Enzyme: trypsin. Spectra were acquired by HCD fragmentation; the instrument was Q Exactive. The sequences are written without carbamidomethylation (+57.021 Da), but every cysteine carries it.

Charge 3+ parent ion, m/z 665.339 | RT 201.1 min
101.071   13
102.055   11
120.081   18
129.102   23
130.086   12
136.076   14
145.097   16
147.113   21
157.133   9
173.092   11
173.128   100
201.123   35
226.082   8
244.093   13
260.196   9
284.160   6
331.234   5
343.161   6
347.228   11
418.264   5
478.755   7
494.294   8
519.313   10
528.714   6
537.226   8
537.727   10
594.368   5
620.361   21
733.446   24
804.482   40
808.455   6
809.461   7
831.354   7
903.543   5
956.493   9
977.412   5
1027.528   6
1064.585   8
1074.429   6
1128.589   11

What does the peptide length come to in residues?
A total of 18 residues.

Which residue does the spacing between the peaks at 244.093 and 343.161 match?
Subtraction gives 99.068, which matches the residue mass of valine (V) (99.068).

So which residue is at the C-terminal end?
K = lysine.

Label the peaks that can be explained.
147.113 y1 +K; 260.196 y2 +L; 347.228 y3 +S; 418.264 y4 +A; 519.313 y5 +T; 620.361 y6 +T; 733.446 y7 +L; 804.482 y8 +A; 903.543 y9 +V; 244.093 b2 +QD; 343.161 b3 +V; 977.412 b8; 129.102 y1-H2O; 130.086 y1-NH3; 201.123 y4-NH3 2+; 226.082 b2-H2O; 831.354 b7-NH3; 1074.429 b9-NH3; 537.226 b9-H2O 2+; 537.727 b9-NH3 2+; 101.071 a1; 145.097 internal-TA-CO; 173.092 internal-TA; 102.055 imm E; 120.081 imm F

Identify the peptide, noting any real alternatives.
QDVKDFDENVALTTASLK (confidence 99%)

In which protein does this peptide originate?
Caveolin (TRIADDRAFT_56887, B3RWV2, Trichoplax adhaerens), residues 158 to 175.

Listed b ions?
b2, b3 and b8.